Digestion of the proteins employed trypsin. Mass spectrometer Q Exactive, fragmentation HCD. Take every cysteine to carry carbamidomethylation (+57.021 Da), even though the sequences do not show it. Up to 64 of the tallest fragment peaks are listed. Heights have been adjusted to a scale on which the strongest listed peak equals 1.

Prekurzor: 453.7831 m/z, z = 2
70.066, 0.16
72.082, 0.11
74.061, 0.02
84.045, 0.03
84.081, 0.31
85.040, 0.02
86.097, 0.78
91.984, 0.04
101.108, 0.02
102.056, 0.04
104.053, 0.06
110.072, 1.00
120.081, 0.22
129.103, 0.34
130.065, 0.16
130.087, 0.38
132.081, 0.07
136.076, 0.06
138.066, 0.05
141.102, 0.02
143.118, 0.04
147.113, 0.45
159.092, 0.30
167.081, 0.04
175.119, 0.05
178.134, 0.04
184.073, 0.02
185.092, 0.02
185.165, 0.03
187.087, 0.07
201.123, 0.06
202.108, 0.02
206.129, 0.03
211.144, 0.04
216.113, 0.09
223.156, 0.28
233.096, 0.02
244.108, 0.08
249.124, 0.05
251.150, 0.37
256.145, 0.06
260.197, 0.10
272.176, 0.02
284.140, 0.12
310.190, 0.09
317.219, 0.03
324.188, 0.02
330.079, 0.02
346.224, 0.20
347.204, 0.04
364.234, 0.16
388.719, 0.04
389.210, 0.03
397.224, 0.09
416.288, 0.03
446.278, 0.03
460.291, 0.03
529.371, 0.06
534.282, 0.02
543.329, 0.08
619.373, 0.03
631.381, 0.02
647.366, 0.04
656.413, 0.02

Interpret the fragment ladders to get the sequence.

The precursor's neutral mass is 905.552 Da, given m/z 453.7831 and charge 2+.

Start at 19.018 (water plus a proton) and follow the y series from the C-terminus:
y1 147.113: +128.095 = K
y2 260.197: +113.084 = L/I
y3 446.278: +186.081 = W
y4 543.329: +97.051 = P
y5 656.413: +113.084 = L/I
From the final y ion to the whole peptide (MH+): 250.15 = a gap that may be H + L/I (this step gives no order)

b ions: N-terminus first, starting mass one proton (1.007):
b2 251.150: +250.143 = a gap that may be H + L/I (this step gives no order)
b3 364.234: +113.084 = L/I
b5 647.366: +283.132 = a gap that may be P + W (this step gives no order)
From the end of the b ladder to the whole peptide (MH+, less water): 241.18 = a gap that may be K + L/I (this step gives no order)

These steps get as far as [250.143]LPWLK, leaving the gaps open. Leu and Ile weigh the same, so both are written L.

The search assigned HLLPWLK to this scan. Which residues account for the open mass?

250.143 = HL (calculated 250.143)
Peptide mass: 905.549 Da (calculated).

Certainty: 95%
Annotation: 147.113 -> y1+, 260.197 -> y2+, 446.278 -> y3+, 543.329 -> y4+, 656.413 -> y5+, 251.150 -> b2+, 364.234 -> b3+, 647.366 -> b5+, 324.188 -> b5++, 129.103 -> y1-H2O+, 130.087 -> y1-NH3+, 346.224 -> b3-H2O+, 223.156 -> a2+, 619.373 -> a5+, 211.144 -> int(LP), 256.145 -> int(PW-CO), 284.140 -> int(PW), 397.224 -> int(LPW), 70.066 -> immonium P, 84.081 -> immonium K-NH3, 86.097 -> immonium L/I, 101.108 -> immonium K, 110.072 -> immonium H, 159.092 -> immonium W